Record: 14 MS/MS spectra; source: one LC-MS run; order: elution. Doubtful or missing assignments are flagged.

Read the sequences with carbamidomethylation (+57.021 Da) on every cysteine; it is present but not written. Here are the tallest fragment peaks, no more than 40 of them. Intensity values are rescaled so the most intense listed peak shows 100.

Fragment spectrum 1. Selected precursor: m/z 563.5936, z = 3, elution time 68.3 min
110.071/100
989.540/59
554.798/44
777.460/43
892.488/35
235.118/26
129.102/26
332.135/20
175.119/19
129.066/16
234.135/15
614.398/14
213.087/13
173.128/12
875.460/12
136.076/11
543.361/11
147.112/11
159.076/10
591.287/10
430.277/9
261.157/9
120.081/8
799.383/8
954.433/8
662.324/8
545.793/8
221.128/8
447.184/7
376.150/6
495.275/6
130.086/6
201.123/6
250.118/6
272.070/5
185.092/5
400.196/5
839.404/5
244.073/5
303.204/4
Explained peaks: 147.112 [y1], 261.157 [y2], 591.287 [y5], 662.324 [y6], 799.383 [y7], 400.196 [y7^2+], 129.102 [y1-H2O], 130.086 [y1-NH3], 272.070 [b2-H2O], 110.071 [imm. H]
Hits:
1) ECTVETAVHASGWNK, probability 90%
Share of listed intensity explained: 29%
Protein: Bcl-2-like protein 13 (Bcl2l13, P59017)
Taxon: Mus musculus
Measured neutral mass: 1687.759 Da
Another precursor seems to contribute: HPDYAILAAR/2 at m/z 563.80, with 175.119 [y1], 235.118 [b2], 430.277 [y4], 543.361 [y5], 614.398 [y6], 777.460 [y7], 892.488 [y8], 989.540 [y9]

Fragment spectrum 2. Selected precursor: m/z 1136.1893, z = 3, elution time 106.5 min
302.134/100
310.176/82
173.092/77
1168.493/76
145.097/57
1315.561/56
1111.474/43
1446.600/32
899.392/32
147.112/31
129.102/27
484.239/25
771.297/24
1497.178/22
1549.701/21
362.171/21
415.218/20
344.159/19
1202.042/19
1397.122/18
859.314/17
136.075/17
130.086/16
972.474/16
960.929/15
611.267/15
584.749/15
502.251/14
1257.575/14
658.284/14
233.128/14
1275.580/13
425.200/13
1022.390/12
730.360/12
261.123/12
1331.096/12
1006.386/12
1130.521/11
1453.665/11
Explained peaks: 147.112 [y1], 310.176 [y2], 425.200 [y3], 611.267 [y5], 771.297 [y6], 899.392 [y7], 1111.474 [y9], 1168.493 [y10], 584.749 [y10^2+], 1315.561 [y11], 658.284 [y11^2+], 1446.600 [y12], 960.929 [y16^2+], 173.092 [b2], 302.134 [b3], 415.218 [b4], 502.251 [b5], 730.360 [b7], 1257.575 [b11], 129.102 [y1-H2O], 130.086 [y1-NH3], 484.239 [b5-H2O], 972.474 [b17-NH3^2+], 145.097 [a2], 1130.521 [precursor-NH3^3+], 233.128 [internal PY-CO], 261.123 [internal PY], 344.159 [internal TPY-H2O], 362.171 [internal TPY], 136.075 [imm. Y]
Hits:
1) TAELSLDQFHDKTPYTIMFGPDKCGEDYK, probability 99%
Share of listed intensity explained: 85%
Protein: Calnexin (Canx, P35564)
Taxon: Mus musculus
Measured neutral mass: 3405.546 Da

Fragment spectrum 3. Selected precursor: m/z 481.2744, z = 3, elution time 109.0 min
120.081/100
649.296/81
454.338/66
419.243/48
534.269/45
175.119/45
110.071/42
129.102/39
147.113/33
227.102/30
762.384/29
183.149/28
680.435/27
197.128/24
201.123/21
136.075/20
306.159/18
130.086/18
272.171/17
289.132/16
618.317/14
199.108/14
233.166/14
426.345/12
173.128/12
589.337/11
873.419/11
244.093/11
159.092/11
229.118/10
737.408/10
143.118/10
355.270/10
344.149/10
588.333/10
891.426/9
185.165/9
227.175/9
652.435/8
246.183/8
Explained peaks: 175.119 [y1], 306.159 [y2], 419.243 [y3], 534.269 [y4], 649.296 [y5], 762.384 [y6], 891.426 [y7], 355.270 [b3], 454.338 [b4], 680.435 [b6], 289.132 [y2-NH3], 873.419 [y7-H2O], 426.345 [a4], 652.435 [a6], 197.128 [internal VP], 199.108 [internal PE-CO], 201.123 [internal ID-CO], 227.102 [internal PE], 227.175 [internal LL], 229.118 [internal ID]
Hits:
1) KLLVPEIDDIMR, probability 99%
Share of listed intensity explained: 56%
Protein: Small subunit processome component 20 homolog (Utp20, Q5XG71)
Taxon: Mus musculus
Measured neutral mass: 1440.801 Da

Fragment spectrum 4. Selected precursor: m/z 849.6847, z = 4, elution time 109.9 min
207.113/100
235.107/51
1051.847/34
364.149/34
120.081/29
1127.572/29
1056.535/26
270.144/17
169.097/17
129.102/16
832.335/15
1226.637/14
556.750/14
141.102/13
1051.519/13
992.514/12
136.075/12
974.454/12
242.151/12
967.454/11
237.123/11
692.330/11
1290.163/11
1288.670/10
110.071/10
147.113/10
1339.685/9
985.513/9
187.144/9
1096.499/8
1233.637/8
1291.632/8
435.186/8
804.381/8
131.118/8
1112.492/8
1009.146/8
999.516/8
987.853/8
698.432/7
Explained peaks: 147.113 [y1], 698.432 [y5], 999.516 [y8], 1056.535 [y9], 1127.572 [y10], 1226.637 [y11], 985.513 [y17^2+], 1290.163 [y23^2+], 987.853 [y27^3+], 235.107 [b2], 364.149 [b3], 435.186 [b4], 129.102 [y1-H2O], 207.113 [a2], 141.102 [internal AP-CO], 169.097 [internal AP], 270.144 [internal PAT], 110.071 [imm. H], 120.081 [imm. F], 136.075 [imm. Y]
Hits:
1) SFEAPATINSASLHPEKEFLVAGGEDFKLYK, probability 90%
Share of listed intensity explained: 65%
Protein: Serine-threonine kinase receptor-associated protein (Strap, Q9Z1Z2)
Taxon: Mus musculus
Measured neutral mass: 3394.710 Da

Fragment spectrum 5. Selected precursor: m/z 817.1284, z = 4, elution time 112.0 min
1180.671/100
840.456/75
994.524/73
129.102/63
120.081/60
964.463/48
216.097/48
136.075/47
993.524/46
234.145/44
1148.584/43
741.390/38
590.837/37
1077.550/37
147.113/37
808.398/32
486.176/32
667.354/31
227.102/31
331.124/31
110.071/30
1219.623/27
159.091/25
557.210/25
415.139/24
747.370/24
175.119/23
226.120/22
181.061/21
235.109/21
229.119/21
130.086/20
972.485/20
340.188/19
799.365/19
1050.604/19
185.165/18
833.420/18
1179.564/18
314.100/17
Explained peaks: 147.113 [y1], 234.145 [y2], 667.354 [y12^2+], 216.097 [b2], 331.124 [b3], 129.102 [y1-H2O], 130.086 [y1-NH3], 314.100 [b3-NH3], 120.081 [imm. F]
Hits:
1) SQDFSSFDDTGKNSLGDMFSPIRDDAVVSK, probability 60%
Measured neutral mass: 3264.484 Da

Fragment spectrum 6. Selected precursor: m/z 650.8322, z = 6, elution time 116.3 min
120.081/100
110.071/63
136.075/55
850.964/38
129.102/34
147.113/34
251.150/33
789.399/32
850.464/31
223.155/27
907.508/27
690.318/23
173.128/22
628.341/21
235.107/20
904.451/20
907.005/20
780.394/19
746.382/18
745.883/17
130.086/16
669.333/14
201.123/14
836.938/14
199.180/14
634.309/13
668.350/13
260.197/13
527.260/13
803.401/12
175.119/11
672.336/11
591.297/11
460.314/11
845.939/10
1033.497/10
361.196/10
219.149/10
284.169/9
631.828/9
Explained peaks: 147.113 [y1], 284.169 [y2], 690.318 [y5], 803.401 [y6], 904.451 [y7], 1033.497 [y8], 527.260 [b4], 789.399 [b13^2+], 129.102 [y1-H2O], 130.086 [y1-NH3], 780.394 [b13-H2O^2+], 223.155 [internal LH-CO], 251.150 [internal LH], 110.071 [imm. H], 120.081 [imm. F], 136.075 [imm. Y]
Hits:
1) FLHENQLTHTDLKPENILFVNSEFETLYNEHK, probability 90%
Share of listed intensity explained: 56%
Protein: Dual specificity protein kinase CLK3 (Clk3, O35492)
Taxon: Mus musculus
Measured neutral mass: 3898.950 Da

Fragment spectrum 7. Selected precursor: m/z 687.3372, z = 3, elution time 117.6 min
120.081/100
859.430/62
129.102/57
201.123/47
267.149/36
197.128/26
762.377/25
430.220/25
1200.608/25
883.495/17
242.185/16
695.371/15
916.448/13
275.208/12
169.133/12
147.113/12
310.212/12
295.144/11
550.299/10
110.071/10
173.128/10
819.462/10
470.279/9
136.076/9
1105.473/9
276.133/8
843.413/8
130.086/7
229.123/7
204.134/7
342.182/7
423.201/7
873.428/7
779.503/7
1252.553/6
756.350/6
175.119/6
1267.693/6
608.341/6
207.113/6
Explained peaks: 147.113 [y1], 275.208 [y2], 608.341 [y5], 695.371 [y6], 916.448 [y15^2+], 1105.473 [b9], 1252.553 [b10], 129.102 [y1-H2O], 130.086 [y1-NH3], 201.123 [a2], 120.081 [imm. F]
Hits:
1) DLFEERGEEFLSAFDKK, probability 90%
Share of listed intensity explained: 41%
Protein: Proline-rich coiled-coil 2B (Prrc2b, F8WHT3)
Taxon: Mus musculus
Measured neutral mass: 2058.990 Da
Another precursor seems to contribute: FFQPVLKPMLPPDAFQGK/3 at m/z 687.37, with 204.134 [y2], 295.144 [b2], 423.201 [b3], 550.299 [y5], 762.377 [y7], 859.430 [y8], 1200.608 [y11]

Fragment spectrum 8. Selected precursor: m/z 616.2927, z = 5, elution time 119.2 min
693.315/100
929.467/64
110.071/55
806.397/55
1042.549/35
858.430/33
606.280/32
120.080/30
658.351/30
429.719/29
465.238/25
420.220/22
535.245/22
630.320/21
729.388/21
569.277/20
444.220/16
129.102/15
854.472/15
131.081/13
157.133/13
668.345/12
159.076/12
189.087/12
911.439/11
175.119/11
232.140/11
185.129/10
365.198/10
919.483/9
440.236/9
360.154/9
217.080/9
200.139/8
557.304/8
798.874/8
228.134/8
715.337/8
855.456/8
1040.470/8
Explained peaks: 175.119 [y1], 440.236 [y3], 569.277 [y4], 668.345 [y5], 911.439 [y7], 1040.470 [y8], 715.337 [y11^2+], 159.076 [b2], 131.081 [a2], 110.071 [imm. H], 120.080 [imm. F]
Hits:
1) ASESDAEIKDMKETIFELEDQVEQHR, probability 90%
Share of listed intensity explained: 23%
Protein: Cytospin-B (Specc1, Q5SXY1)
Taxon: Mus musculus
Measured neutral mass: 3076.427 Da

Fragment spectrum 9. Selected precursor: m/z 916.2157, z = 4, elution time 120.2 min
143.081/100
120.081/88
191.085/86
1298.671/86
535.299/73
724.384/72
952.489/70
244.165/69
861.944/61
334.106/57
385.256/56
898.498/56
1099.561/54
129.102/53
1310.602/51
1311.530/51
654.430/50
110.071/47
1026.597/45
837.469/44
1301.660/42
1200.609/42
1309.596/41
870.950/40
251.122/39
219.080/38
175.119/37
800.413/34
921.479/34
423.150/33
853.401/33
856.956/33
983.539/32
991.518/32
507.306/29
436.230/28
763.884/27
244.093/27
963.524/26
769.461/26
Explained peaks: 175.119 [y1], 724.384 [y7], 837.469 [y8], 952.489 [y9], 1099.561 [y10], 1200.609 [y11], 1301.660 [y12], 436.230 [b4], 535.299 [b5], 983.539 [b9], 763.884 [b14^2+], 870.950 [b16^2+], 991.518 [b19^2+], 861.944 [b16-H2O^2+], 507.306 [a5], 110.071 [imm. H], 120.081 [imm. F]
Hits:
1) LGQHVPTLHPTSEELTIAGMTFTTFDLGGHVQAR, probability 90%
Share of listed intensity explained: 42%
Protein: Small COPII coat GTPase SAR1B (Sar1b, Q9CQC9)
Taxon: Mus musculus
Measured neutral mass: 3660.834 Da

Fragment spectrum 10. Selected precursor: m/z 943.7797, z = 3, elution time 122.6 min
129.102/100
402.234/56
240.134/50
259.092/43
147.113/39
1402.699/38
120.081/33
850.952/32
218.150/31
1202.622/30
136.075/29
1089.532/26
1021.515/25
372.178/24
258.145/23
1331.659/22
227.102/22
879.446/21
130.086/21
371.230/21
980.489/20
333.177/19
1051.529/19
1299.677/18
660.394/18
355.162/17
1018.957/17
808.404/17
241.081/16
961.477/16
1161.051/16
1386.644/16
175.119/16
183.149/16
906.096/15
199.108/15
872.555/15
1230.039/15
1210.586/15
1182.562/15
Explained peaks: 147.113 [y1], 218.150 [y2], 333.177 [y3], 660.394 [y6], 906.096 [y23^3+], 129.102 [y1-H2O], 130.086 [y1-NH3], 371.230 [y7-H2O^2+], 183.149 [a2]
Hits:
1) LPEQEEEEEEEEEEKALVTLLDAK, probability 60%
Measured neutral mass: 2828.317 Da

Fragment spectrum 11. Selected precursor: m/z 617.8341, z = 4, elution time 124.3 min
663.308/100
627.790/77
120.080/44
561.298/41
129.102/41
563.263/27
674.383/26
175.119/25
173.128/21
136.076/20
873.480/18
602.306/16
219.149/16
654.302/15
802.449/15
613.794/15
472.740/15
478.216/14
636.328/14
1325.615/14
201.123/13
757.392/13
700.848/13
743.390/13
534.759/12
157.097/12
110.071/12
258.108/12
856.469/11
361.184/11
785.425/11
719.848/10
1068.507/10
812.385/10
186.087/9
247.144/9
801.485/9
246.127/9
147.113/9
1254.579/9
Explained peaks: 175.119 [y1], 602.306 [y5], 472.740 [y8^2+], 636.328 [y11^2+], 700.848 [y12^2+], 757.392 [y13^2+], 743.390 [b7], 856.469 [b8]
Hits:
1) KVIEASDIVLEVLDARDPLGCR, probability 90%
Share of listed intensity explained: 15%
Protein: Guanine nucleotide-binding protein-like 3 (Gnl3, Q8CI11)
Taxon: Mus musculus
Measured neutral mass: 2467.307 Da

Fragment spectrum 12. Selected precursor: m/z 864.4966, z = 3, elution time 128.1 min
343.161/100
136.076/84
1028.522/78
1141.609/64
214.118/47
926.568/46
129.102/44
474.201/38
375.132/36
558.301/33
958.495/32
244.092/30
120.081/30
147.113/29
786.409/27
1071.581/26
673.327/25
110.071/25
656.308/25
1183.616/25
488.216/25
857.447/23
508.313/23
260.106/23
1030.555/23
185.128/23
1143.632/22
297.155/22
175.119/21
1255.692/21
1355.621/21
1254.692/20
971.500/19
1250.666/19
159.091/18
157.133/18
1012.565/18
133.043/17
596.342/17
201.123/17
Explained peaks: no ion series assigned
Hits: unassigned
Measured neutral mass: 2590.468 Da
Several fragments fit a peptide of similar m/z: VNEMIIGGGMAFTFLK/2 at m/z 864.45, with 147.113 [y1], 214.118 [b2], 343.161 [b3], 474.201 [b4], 508.313 [y4], 971.500 [y9], 1028.522 [y10], 1141.609 [y11], 1254.692 [y12]

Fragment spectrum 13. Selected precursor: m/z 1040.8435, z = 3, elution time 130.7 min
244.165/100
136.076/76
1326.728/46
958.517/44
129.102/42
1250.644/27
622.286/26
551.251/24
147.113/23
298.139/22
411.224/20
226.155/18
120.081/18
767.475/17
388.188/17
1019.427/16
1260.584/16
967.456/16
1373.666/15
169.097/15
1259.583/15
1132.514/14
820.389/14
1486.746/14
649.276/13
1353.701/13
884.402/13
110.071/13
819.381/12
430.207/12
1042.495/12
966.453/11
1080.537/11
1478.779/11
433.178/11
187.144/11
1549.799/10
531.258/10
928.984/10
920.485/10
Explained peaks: 147.113 [y1], 244.165 [y2], 1353.701 [y12], 388.188 [b3], 551.251 [b4], 622.286 [b5], 1019.427 [b8], 1132.514 [b9], 884.402 [b15^2+], 129.102 [y1-H2O], 226.155 [y2-H2O], 298.139 [internal PEA], 411.224 [internal PEAL], 110.071 [imm. H], 120.081 [imm. F], 136.076 [imm. Y]
Hits:
1) [Gln->pyro-Glu]-QLYYAMEHLGTSFKDPDSWTPEALIPK, probability 90%
Share of listed intensity explained: 54%
Protein: Prolyl 3-hydroxylase 3 (P3h3, Q8CG70)
Taxon: Mus musculus
Measured neutral mass: 3119.509 Da

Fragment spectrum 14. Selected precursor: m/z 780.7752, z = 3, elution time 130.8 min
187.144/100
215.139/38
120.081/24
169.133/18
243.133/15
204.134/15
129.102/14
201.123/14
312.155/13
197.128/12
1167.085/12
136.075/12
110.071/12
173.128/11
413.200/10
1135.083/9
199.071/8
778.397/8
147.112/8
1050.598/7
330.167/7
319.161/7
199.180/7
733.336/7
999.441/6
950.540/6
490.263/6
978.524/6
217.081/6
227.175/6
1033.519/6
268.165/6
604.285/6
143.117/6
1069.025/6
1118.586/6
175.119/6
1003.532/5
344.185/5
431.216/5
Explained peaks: 147.112 [y1], 490.263 [y4], 978.524 [y8], 129.102 [y1-H2O], 1118.586 [b13-H2O], 110.071 [imm. H], 120.081 [imm. F]
Hits:
1) GGVSIAGHSLGSLILFDILTNQK, probability 60%
Measured neutral mass: 2339.304 Da
Another precursor seems to contribute: TIESILEPVAQQISHLVIM[Oxidation]HEEGEVDGK/4 at m/z 780.15, with 204.134 [y2], 215.139 [b2], 319.161 [y3], 431.216 [b4], 733.336 [y7], 999.441 [y9]

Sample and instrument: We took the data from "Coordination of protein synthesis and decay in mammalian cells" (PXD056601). Species of origin: Mus musculus. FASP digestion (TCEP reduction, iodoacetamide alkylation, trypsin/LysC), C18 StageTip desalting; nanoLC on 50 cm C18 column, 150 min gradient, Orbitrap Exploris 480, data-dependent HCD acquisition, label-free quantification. Enzyme used for proteolysis: trypsin. How were the spectra acquired? On Orbitrap Exploris 480, using HCD.